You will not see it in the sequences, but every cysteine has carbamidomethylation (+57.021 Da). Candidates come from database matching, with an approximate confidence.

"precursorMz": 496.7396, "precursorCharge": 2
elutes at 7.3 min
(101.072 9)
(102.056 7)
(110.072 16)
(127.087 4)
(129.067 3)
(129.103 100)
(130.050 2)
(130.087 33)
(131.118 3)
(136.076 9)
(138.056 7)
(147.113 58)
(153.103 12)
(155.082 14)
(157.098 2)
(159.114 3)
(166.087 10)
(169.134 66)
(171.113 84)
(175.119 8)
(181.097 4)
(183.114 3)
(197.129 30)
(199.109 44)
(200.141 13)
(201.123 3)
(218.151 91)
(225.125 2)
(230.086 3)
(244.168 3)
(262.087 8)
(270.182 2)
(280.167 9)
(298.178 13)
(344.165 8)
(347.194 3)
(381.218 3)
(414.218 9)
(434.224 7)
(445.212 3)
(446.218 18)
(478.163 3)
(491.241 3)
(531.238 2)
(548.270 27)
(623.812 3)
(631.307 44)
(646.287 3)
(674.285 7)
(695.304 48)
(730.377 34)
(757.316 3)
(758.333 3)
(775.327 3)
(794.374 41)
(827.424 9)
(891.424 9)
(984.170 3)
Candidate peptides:
1) TPVM[Oxidation]NSEAK, 99%
Mods: oxidation on M4
Elemental formula: C40H69N11O16S
Theoretical neutral mass: 991.4644 Da
Matched intensity: 87%
Backbone bonds with an ion: 8 of 8
Source protein: WD repeat-containing protein 43 (WDR43, Q15061)
Species: Homo sapiens
Precursor neutral mass: 991.465 Da
Residues the ladder does not order: none
Matched peaks: y1 +K 147.113, y2 +A 218.151, y3 +E 347.194, y4 +S 434.224, y5 +N 548.270, y6 +M[Oxidation] 695.304, y7 +V 794.374, y8 +P 891.424, y8++ 446.218, b2 +TP 199.109, b3 +V 298.178, b4 +M[Oxidation] 445.212, b6 +NS 646.287, b7 +E 775.327, y1-H2O 129.103, y1-NH3 130.087, y2-H2O 200.141, y2-NH3 201.123, y5-NH3 531.238, y6-CH4SO 631.307, y7-CH4SO 730.377, y8-CH4SO 827.424, y8-CH4SO++ 414.218, b2-H2O 181.097, b3-H2O 280.167, b4-CH4SO 381.218, b7-H2O 757.316, a2 171.113, a3 270.182, int. PV-CO 169.134, int. PV 197.129, int. M[Oxidation]N 262.087, int. PVM[Oxidation] 344.165, int. M[Oxidation]NSE 478.163, int. PVM[Oxidation]NSE 674.285, immonium E 102.056

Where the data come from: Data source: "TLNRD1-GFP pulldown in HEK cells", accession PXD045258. The sample comes from Homo sapiens. Digest: trypsin. Note that the data were acquired on Orbitrap Fusion Lumos with HCD fragmentation.